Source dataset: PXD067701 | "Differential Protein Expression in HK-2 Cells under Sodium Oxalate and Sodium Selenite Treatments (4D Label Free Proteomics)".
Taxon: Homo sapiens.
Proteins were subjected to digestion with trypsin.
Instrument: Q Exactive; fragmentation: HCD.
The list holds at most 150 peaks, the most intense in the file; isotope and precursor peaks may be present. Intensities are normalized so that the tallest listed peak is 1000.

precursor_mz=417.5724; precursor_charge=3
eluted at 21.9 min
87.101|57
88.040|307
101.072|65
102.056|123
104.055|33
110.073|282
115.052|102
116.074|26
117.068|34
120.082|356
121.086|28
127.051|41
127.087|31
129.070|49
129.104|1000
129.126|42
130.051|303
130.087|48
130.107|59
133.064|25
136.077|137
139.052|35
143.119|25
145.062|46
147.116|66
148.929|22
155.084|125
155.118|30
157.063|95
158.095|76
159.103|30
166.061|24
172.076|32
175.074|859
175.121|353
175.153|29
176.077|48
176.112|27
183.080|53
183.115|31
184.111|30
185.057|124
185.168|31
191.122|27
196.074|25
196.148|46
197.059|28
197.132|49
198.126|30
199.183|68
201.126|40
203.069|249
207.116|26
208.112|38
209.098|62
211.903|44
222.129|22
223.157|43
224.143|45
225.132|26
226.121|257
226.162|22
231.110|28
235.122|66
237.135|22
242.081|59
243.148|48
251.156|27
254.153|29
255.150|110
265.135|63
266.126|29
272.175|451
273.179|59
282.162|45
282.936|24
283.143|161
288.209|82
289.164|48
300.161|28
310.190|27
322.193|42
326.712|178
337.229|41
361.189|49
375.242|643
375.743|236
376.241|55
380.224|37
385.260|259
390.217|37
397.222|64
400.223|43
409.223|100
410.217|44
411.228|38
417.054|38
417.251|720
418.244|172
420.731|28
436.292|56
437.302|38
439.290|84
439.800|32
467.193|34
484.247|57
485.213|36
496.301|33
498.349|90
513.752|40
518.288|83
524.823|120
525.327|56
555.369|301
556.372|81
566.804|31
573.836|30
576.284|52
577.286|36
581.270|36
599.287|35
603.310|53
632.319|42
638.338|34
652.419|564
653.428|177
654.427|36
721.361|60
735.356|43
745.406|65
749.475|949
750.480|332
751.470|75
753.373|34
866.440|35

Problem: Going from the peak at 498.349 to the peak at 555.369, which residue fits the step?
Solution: Taking the difference yields 57.020, in agreement with glycine (G), residue mass 57.021.

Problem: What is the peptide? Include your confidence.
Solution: DSGNKPPGLLPR
How sure: 0.99
Next best: none found

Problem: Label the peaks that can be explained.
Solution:
88.040: a1
117.068: internal SG-CO
127.051: internal SG-H2O
127.087: internal PG-CO
145.062: internal SG
155.084: internal PG
158.095: y1-NH3
172.076: internal GN
175.074: a2
175.121: y1
176.077: a2 M+1
185.057: b2-H2O
203.069: b2
242.081: b3-H2O
243.148: internal NK
255.150: y2-NH3
272.175: y2
273.179: y2 M+1
326.712: y6++
375.242: y7++
375.743: y7++ M+1
376.241: y7++ M+2
385.260: y3
397.222: internal GNKP
439.290: y8++
485.213: b5-NH3
498.349: y4
524.823: y10++
525.327: y10++ M+1
555.369: y5
556.372: y5 M+1
581.270: b6-H2O
599.287: b6
652.419: y6
653.428: y6 M+1
654.427: y6 M+2
735.356: b8-H2O
749.475: y7
750.480: y7 M+1
753.373: b8
866.440: b9

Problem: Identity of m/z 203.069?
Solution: m/z 203.069 is labelled b2, which refers to the first 2 residues (DS), charge 1+.

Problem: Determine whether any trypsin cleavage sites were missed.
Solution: None present.

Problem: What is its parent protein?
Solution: Glutathione S-transferase kappa 1 (GSTK1, Q9Y2Q3), residues 50 to 61.